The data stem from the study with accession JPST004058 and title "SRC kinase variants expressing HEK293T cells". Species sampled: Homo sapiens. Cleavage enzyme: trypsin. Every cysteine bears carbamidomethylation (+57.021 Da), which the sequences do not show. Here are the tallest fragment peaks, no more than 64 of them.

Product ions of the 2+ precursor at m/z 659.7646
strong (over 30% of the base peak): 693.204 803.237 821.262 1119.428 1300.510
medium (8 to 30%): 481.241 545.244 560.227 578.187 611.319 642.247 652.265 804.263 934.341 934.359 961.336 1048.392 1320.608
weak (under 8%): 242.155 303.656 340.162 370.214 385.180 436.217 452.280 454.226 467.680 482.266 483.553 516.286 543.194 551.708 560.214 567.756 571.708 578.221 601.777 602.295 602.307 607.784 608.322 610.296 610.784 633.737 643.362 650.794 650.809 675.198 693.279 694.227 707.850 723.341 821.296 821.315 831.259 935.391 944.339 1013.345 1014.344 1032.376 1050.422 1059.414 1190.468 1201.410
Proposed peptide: QAANLQDCY[Phospho]R
How sure: firm, 99%
Competing matches: n/a
Source protein: DNA mismatch repair protein Msh2 (MSH2, P43246)
Location: 397-406
Organism: Homo sapiens
Neutral mass: 1317.515 Da
Residues the ladder does not order: C8-R10
Fragment annotation:
* 578.19 = y3
* 693.20 = y4
* 821.26 = y5
* 934.34 = y6
* 467.68 = y6(2+)
* 1048.39 = y7
* 1119.43 = y8
* 560.21 = y8(2+)
* 1190.47 = y9
* 385.18 = b4
* 675.20 = y4-H2O
* 551.71 = y8-NH3(2+)
* 481.24 = b5-NH3
* 608.32 = b6-H2O
* 723.34 = b7-H2O
* 610.78 = parent-H3PO4(2+)